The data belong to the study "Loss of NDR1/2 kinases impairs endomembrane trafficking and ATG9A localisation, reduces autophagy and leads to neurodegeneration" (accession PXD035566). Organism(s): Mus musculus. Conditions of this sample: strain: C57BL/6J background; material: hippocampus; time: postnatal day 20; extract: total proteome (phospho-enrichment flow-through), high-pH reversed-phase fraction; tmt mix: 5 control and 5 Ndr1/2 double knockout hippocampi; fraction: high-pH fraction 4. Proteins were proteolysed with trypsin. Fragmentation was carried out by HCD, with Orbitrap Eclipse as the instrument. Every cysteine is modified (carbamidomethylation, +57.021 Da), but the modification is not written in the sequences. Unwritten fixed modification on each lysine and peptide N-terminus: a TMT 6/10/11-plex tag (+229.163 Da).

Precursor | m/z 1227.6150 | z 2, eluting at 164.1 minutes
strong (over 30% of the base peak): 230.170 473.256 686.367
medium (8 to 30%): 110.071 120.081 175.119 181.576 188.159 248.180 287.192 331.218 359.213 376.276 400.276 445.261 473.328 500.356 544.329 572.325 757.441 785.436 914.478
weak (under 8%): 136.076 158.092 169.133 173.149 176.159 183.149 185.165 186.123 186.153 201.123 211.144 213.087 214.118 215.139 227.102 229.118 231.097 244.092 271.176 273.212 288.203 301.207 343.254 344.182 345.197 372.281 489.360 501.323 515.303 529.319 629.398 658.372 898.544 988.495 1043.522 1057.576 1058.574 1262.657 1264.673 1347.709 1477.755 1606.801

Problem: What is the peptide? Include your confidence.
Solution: ENVNVEEM[+15.9949]FNCITELVLR, 99%

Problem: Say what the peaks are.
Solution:
| m/z | ion |
|---|---|
| 120.081 | immonium F |
| 158.092 | y1-NH3 |
| 175.119 | y1 |
| 186.123 | internal NV-CO |
| 201.123 | internal VE-CO |
| 213.087 | internal TE-H2O |
| 214.118 | internal NV |
| 215.139 | internal IT |
| 229.118 | internal VE |
| 230.170 | cleaved tag |
| 231.097 | internal TE |
| 271.176 | y2-NH3 |
| 288.203 | y2 |
| 331.218 | a1 |
| 344.182 | internal ITE |
| 359.213 | b1 |
| 445.261 | a2 |
| 473.256 | b2 |
| 500.356 | y4 |
| 544.329 | a3 |
| 572.325 | b3 |
| 629.398 | y5 |
| 658.372 | a4 |
| 686.367 | b4 |
| 757.441 | a5 |
| 785.436 | b5 |
| 914.478 | b6 |
| 1043.522 | b7 |
| 1264.673 | y10 |
| 1347.709 | y11-CH4SO |